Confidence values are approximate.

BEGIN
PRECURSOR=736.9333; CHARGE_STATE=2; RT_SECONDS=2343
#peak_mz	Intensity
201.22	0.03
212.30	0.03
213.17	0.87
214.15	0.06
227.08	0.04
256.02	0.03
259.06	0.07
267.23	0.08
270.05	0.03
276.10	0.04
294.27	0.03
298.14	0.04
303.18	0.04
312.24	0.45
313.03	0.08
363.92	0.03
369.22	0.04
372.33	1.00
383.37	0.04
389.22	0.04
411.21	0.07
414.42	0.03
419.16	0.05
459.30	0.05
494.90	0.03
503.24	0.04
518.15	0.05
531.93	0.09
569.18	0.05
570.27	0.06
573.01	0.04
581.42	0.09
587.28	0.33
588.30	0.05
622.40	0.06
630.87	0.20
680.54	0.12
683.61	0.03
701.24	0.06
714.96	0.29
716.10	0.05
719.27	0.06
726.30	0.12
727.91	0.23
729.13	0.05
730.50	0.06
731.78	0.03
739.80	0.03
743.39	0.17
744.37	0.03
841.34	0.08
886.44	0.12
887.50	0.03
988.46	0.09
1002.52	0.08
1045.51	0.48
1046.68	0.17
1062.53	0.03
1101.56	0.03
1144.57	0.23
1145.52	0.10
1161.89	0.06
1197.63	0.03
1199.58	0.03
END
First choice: IVVVGFDRPTITR
Assignment confidence: 0.99
Theoretical neutral mass: 1471.8511 Da | Mass error: +0.6 ppm | Intensity explained: 76% | Bonds covered: 9 of 12 | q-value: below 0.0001 | Protein match: Uncharacterized metal-dependent hydrolase YabD (yabD, P37545) | Protein positions: 33-45 | Taxon: Bacillus subtilis
Annotation:
  276.10 y(2)
  389.22 y(3)
  587.28 y(5)
  743.39 y(6)
  372.33 y(6)^2
  503.24 y(8)^2
  1062.53 y(9)
  531.93 y(9)^2
  581.42 y(10)^2
  630.87 y(11)^2
  680.54 y(12)^2
  213.17 b(2)
  312.24 b(3)
  411.21 b(4)
  730.50 b(7)
  886.44 b(8)
  1197.63 b(11)
  259.06 y(2)-NH3
  570.27 y(5)-NH3
  726.30 y(6)-NH3
  841.34 y(7)-NH3
  988.46 y(8)-NH3
  1045.51 y(9)-NH3
  1144.57 y(10)-NH3
  294.27 b(3)-H2O
  727.91 prec-H2O^2
  588.30 y(5) isotope
  744.37 y(6) isotope
  887.50 b(8) isotope
  1046.68 y(9)-NH3 isotope
  1145.52 y(10)-NH3 isotope

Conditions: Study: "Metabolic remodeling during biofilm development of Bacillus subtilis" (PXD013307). The sample analysed here came from Bacillus subtilis subsp. subtilis NCIB 3610 = ATCC 6051 = DSM 10. Sample details: strain: NCIB 3610; material: pellicle biofilm cells; time: 32 h. Protease used: trypsin. Dissociation method: HCD. Expect fragment mass errors of up to 0.5 m/z.